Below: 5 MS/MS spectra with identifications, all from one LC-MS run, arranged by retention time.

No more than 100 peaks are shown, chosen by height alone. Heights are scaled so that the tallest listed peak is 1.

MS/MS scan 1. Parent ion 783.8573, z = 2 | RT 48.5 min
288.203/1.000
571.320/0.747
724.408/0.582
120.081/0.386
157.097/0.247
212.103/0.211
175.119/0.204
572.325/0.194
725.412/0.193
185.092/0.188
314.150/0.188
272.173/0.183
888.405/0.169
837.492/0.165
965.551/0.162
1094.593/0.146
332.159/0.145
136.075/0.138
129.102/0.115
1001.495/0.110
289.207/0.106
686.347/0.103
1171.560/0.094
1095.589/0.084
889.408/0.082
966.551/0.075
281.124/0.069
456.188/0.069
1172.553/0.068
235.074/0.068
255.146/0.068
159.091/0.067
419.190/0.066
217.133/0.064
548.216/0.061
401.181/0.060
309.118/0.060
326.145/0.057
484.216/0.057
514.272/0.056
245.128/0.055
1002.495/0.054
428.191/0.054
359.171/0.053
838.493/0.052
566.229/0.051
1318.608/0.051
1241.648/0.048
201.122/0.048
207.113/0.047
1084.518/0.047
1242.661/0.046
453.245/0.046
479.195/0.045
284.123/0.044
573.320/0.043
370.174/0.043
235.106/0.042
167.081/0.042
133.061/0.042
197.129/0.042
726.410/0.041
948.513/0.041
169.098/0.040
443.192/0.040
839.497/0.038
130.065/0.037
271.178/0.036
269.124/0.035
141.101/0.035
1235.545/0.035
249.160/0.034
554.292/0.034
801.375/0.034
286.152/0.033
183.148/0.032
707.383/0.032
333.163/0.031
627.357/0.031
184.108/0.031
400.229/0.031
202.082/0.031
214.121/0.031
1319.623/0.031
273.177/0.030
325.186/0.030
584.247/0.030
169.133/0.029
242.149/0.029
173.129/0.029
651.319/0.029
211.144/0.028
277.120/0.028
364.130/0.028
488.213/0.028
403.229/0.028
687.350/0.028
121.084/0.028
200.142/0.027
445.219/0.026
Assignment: SPFSM(ox)ISDDPADIR (99%)
Peptide ends: one end was not made by the enzyme
Labelled peaks: 120.081 immonium F; 121.084 immonium F M+1; 141.101 int PA-28; 157.097 a2; 167.081 b2-18; 169.098 int PA; 173.129 int IS-28; 175.119 y1; 185.092 b2; 201.122 int IS; 207.113 int FS-28; 217.133 int PF-28; 235.074 int SM(ox); 235.106 int FS; 245.128 int PF; 271.178 y2-17; 284.123 int DPA; 288.203 y2; 289.207 y2 M+1; 314.150 b3-18; 332.159 b3; 333.163 b3 M+1; 401.181 b4-18; 403.229 y3; 419.190 b4; 479.195 int PFSM(ox); 548.216 b5-18; 554.292 y5-17; 566.229 b5; 571.320 y5; 572.325 y5 M+1; 686.347 y6; 687.350 y6 M+1; 801.375 y7; 888.405 y8; 889.408 y8 M+1; 1001.495 y9; 1002.495 y9 M+1; 1171.560 y11-64; 1172.553 y11-64 M+1; 1235.545 y11

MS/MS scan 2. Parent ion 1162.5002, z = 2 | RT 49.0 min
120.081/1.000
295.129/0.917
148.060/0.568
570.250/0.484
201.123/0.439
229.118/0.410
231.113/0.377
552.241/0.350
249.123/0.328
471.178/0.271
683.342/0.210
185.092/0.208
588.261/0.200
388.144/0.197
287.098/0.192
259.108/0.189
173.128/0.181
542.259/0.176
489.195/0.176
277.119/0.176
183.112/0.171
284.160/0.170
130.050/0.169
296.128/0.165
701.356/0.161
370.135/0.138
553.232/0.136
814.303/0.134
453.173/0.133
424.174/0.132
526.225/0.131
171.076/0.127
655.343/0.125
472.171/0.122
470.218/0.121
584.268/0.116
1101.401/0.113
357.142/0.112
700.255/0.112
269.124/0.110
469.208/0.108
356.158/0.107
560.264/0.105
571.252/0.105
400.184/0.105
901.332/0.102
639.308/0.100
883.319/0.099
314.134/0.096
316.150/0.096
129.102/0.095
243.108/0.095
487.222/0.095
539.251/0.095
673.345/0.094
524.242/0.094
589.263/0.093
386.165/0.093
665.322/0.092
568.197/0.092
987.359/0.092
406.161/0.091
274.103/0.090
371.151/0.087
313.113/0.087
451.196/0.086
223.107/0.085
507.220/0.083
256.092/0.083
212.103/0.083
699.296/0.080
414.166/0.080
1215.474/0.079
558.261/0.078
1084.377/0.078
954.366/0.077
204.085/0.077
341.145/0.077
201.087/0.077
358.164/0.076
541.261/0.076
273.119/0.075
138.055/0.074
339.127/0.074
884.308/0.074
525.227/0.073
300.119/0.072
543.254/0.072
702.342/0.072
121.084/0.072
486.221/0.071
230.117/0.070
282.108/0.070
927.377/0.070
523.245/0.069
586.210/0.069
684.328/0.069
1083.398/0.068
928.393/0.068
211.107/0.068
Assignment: GGGDTTVIGGPSGDDGGNSAEVEFE (90%)
Peptide ends: one end was not made by the enzyme
Labelled peaks: 120.081 immonium F; 121.084 immonium F M+1; 130.050 y1-18; 148.060 y1; 212.103 int GGP; 256.092 int GDT-18; 273.119 int NSA; 274.103 int GDT; 277.119 y2-18; 287.098 b4; 295.129 y2; 357.142 int PSGD; 370.135 b5-18; 388.144 b5; 406.161 y3-18; 424.174 y3; 471.178 b6-18; 472.171 int PSGDD; 489.195 b6; 523.245 y4; 560.264 a7; 570.250 b7-18; 571.252 b7-18 M+1; 588.261 b7; 589.263 b7 M+1; 683.342 b8-18; 701.356 b8

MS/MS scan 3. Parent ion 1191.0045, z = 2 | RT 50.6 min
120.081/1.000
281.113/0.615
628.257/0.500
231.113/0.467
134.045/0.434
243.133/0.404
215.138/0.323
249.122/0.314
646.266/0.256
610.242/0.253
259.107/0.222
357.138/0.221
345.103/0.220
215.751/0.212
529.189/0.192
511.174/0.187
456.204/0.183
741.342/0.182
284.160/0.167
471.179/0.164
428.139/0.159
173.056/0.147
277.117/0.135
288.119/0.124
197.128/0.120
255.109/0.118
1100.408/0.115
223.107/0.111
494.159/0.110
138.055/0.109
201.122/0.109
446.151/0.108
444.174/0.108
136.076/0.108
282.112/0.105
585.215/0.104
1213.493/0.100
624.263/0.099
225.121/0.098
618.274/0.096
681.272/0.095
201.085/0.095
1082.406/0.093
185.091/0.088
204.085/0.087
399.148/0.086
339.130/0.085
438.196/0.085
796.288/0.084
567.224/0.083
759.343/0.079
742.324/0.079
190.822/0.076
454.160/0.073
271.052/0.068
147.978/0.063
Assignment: GDGDTTVIGGPSGNDGGNSAEIEFD (90%)
Peptide ends: one end was not made by the enzyme
Labelled peaks: 120.081 immonium F; 134.045 y1; 173.056 b2; 281.113 y2; 288.119 int SAE; 345.103 b4; 428.139 b5-18; 446.151 b5; 471.179 int PSGND; 529.189 b6-18; 618.274 a7; 628.257 b7-18; 646.266 b7; 741.342 b8-18

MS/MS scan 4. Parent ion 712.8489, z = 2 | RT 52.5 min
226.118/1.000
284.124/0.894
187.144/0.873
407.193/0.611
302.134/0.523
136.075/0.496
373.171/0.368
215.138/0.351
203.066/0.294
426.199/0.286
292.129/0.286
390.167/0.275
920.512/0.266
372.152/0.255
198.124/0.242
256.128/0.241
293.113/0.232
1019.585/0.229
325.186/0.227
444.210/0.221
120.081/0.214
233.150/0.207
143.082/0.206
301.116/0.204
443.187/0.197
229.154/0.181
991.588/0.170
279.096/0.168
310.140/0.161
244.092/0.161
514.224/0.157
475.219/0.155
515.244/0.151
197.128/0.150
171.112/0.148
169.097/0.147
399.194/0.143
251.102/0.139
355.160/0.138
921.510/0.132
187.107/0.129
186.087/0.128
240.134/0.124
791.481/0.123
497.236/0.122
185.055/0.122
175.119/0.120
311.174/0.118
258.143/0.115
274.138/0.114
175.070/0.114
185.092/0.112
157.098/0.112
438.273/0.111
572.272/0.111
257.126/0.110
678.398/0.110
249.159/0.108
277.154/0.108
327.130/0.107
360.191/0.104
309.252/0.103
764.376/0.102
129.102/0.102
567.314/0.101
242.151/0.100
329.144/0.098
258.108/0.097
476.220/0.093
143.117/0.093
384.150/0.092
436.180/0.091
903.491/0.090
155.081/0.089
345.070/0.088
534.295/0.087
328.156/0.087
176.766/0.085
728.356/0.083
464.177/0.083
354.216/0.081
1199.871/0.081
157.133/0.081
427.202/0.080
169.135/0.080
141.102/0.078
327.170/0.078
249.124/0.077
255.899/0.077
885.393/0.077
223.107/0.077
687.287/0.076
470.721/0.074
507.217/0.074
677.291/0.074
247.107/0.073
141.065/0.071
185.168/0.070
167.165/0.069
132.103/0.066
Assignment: DSVAAAGQDYLTIT (99%)
Peptide ends: one end was not made by the enzyme
Labelled peaks: 136.075 immonium Y; 175.070 a2; 185.055 b2-18; 203.066 b2; 215.138 y2-18; 233.150 y2; 240.134 int SVA-18; 242.151 int VAA; 257.126 int AGQ; 258.143 int SVA; 274.138 a3; 284.124 b3-18; 301.116 int GQD; 302.134 b3; 355.160 b4-18; 372.152 int AGQD; 373.171 b4; 426.199 b5-18; 427.202 b5-18 M+1; 444.210 b5; 464.177 int GQDY; 497.236 b6-18; 515.244 b6; 572.272 b7

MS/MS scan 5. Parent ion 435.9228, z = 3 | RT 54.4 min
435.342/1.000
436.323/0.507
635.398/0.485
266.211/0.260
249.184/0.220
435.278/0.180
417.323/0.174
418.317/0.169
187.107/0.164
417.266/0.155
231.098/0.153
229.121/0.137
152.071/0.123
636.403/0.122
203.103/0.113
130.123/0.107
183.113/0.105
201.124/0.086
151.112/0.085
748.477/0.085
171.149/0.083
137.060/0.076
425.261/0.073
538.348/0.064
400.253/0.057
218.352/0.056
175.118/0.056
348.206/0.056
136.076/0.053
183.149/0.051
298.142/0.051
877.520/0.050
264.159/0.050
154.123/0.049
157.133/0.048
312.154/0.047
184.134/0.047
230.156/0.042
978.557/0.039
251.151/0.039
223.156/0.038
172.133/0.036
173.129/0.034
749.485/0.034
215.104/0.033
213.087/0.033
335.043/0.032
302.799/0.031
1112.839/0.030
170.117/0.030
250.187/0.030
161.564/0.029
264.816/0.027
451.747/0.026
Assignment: IDVTEIPIHIR (99%)
Peptide ends: one end was not made by the enzyme
Labelled peaks: 175.118 y1; 201.124 a2; 229.121 b2; 425.261 y3; 538.348 y4; 635.398 y5; 636.403 y5 M+1; 748.477 y6; 749.485 y6 M+1; 877.520 y7; 978.557 y8

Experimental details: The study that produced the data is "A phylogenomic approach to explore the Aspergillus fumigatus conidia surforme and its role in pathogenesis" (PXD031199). Trypsin shaving of the conidial surface of four Aspergillus species (A. fumigatus, A. fischeri, A. oerlinghausenensis, A. lentulus) in resting and swollen (4 h germinated) conidia. The aim is to find surface proteins unique to A. fumigatus. Three biological replicates per species. Recorded for this sample: material: conidial surface peptides (trypsin shaving); medium: potato dextrose agar. Digestion was done with trypsin. The experiment used Q Exactive HF as its mass spectrometer.